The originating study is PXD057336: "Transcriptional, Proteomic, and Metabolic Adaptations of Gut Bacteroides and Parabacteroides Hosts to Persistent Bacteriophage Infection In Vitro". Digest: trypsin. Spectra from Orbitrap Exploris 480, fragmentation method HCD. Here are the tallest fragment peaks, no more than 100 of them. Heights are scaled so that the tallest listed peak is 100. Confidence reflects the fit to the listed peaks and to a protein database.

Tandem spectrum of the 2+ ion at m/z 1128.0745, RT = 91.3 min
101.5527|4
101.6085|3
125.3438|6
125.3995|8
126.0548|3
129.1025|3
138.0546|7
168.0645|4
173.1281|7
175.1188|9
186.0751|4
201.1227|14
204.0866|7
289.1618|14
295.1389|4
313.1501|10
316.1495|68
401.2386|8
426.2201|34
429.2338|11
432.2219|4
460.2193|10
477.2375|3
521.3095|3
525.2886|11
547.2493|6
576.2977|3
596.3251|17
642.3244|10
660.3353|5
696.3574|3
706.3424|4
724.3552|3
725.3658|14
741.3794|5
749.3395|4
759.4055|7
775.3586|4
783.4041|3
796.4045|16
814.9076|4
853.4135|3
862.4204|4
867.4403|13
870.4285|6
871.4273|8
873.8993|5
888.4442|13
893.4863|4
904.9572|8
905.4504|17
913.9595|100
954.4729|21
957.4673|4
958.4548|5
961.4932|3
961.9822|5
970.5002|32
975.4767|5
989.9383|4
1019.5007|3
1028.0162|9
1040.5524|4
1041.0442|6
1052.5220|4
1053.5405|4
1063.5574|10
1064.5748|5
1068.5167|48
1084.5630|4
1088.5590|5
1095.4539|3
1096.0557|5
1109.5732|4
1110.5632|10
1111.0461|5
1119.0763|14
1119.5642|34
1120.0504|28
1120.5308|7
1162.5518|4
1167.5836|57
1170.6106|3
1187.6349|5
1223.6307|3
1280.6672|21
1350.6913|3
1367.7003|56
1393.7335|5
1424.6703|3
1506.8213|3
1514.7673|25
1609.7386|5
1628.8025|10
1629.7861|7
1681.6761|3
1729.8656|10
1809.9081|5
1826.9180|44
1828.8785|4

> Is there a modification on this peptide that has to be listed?
No.

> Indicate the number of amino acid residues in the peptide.
It contains 21 residues.

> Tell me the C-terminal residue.
Arginine, R.

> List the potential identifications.
SLDLPTNFSIVNSAAEAVHNR
Confidence in the match: near certain

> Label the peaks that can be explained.
173.13  a2
175.12  y1
201.12  b2
289.16  y2
295.14  int. PTN-H2O
313.15  int. PTN
316.15  b3
401.24  a4
426.22  y3
429.23  b4
460.22  int. PTNF
525.29  y4
547.25  int. PTNFS
596.33  y5
660.34  int. PTNFSI
724.36  b7-NH3
725.37  y6
741.38  b7
796.40  y7
814.91  y15^2+
867.44  y8
870.43  b8-H2O
888.44  b8
904.96  y17-H2O^2+
905.45  y17-NH3^2+
913.96  y17^2+
954.47  y9
957.47  b9-H2O
958.45  b9-NH3
961.49  y18-H2O^2+
961.98  y18-NH3^2+
970.50  y18^2+
975.48  b9
1019.50  y19-NH3^2+
1028.02  y19^2+
1068.52  y10
1084.56  y20^2+
1088.56  b10
1119.08  p-H2O^2+
1119.56  p-NH3^2+
1167.58  y11
1170.61  b11-NH3
1187.63  b11
1280.67  y12
1367.70  y13
1514.77  y14
1628.80  y15
1729.87  y16
1826.92  y17

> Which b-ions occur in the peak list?
b2, b3, b4, b7, b8, b9, b10 and b11.